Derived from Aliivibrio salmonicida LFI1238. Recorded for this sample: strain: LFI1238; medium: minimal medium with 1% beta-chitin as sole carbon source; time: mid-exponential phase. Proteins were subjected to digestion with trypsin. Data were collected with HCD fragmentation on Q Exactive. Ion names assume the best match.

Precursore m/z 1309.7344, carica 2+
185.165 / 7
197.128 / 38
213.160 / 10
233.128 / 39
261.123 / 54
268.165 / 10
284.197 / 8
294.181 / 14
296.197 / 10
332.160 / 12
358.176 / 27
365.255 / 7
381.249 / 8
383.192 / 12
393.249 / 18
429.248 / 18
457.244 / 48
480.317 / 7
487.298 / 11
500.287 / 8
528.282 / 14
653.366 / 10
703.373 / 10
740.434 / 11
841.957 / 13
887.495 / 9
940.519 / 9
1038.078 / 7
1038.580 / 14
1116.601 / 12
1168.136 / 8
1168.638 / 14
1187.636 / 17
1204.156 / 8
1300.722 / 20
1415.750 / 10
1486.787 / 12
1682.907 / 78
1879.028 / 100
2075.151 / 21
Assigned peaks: [(487.298, "y5"), (703.373, "y7"), (887.495, "y9"), (1116.601, "y11"), (1187.636, "y12"), (1300.722, "y13"), (1415.750, "y14"), (1486.787, "y15"), (1682.907, "y17"), (841.957, "y17 2+"), (1879.028, "y19"), (2075.151, "y21"), (1038.078, "y21 2+"), (1168.136, "y23 2+"), (213.160, "b2"), (284.197, "b3"), (381.249, "b4"), (740.434, "b7"), (185.165, "a2"), (197.128, "int PV"), (233.128, "int PY-CO"), (261.123, "int PY"), (268.165, "int PVA"), (294.181, "int PVP"), (296.197, "int VPV"), (332.160, "int APY"), (358.176, "int PYP"), (383.192, "int PVAD"), (393.249, "int PVPV"), (457.244, "int PYPV"), (653.366, "int PYPVPV"), (1038.580, "y21 2+ M+1"), (1168.638, "y23 2+ M+1")]
Putative peptide: VIAPYPVPVPVADIATQALSEAGLAR
Confidence in the match: 99%
Could also be: none close
Chemical formula: C120H196N30O35 | Error: +2.4 ppm | Intensity explained: 91% | Bond coverage: 14 of 25 | Protein: Histidinol-phosphate aminotransferase (hisC, B6EJ89) | Residues: 234-259 | Organism: Aliivibrio salmonicida | Stretches of unproven order: V1-I2, P6-V7, P8-V9, P10-V11, T16-Q17, A18-L19, S20-E21, A22-R26